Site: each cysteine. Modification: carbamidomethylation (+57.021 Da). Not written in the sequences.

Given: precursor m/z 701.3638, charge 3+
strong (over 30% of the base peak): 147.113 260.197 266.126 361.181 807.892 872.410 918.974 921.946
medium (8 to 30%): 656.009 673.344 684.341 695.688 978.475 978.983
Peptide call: HQQHNRKPLGDSTDEVLK
How sure: 0.90
Formula: C88H144N30O30
Explained intensity: 82%
Cleavages seen: 5 of 17
Species: Pseudomonas putida
Observed mass: 2101.070 Da
Explained peaks:
  147.113 y1 +K
  260.197 y2 +L
  918.974 y16^2
  266.126 b2 +HQ
  807.892 b14^2
  872.410 b15^2 +E
  921.946 b16^2 +V
  978.475 b17^2 +L
  695.688 precursor-NH3^3
  978.983 b17^2 13C

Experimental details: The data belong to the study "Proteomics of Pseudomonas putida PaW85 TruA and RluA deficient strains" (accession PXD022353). The biological source of the sample is Pseudomonas putida KT2440. The proteins were cleaved with trypsin. Instrument | LTQ Orbitrap XL.